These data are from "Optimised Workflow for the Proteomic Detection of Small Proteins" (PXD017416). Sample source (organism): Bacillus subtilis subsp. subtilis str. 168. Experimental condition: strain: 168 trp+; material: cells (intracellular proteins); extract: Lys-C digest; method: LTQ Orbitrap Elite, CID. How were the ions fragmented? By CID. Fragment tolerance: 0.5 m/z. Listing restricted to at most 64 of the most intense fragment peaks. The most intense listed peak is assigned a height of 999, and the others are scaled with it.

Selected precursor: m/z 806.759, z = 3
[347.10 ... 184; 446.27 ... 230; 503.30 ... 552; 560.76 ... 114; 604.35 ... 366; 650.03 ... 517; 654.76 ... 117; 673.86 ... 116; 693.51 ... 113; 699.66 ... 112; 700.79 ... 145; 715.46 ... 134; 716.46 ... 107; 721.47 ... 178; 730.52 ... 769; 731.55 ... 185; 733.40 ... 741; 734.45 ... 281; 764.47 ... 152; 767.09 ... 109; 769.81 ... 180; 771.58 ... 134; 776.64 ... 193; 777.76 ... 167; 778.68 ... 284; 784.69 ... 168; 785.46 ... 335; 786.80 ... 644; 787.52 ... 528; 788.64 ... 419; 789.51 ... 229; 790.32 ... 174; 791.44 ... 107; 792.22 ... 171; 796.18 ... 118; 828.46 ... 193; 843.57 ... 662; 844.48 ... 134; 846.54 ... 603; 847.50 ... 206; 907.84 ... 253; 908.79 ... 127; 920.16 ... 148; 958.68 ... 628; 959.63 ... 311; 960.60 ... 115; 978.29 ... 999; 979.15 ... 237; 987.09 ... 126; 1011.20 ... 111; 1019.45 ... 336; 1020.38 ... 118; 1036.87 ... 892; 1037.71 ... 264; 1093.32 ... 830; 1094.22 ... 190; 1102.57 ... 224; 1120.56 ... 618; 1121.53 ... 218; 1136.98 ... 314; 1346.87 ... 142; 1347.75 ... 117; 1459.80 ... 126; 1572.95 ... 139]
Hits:
1) LN[+0.9840]GFAEGTEVTPELLLETGVISK	80%
Fragment matches:
347.10 → y3
446.27 → y4
503.30 → y5
604.35 → y6
733.40 → y7
846.54 → y8
650.03 → y12^2
700.79 → y13^2
1019.45 → b10
1120.56 → b11
560.76 → b11^2
673.86 → b13^2
1459.80 → b14
730.52 → b14^2
786.80 → b15^2
843.57 → b16^2
907.84 → b17^2
958.68 → b18^2
987.09 → b19^2
1036.87 → b20^2
1093.32 → b21^2
1136.98 → b22^2
715.46 → y7-H2O
828.46 → y8-H2O
721.47 → b14-H2O^2
734.45 → y7 13C
847.50 → y8 13C
1020.38 → b10 13C
1121.53 → b11 13C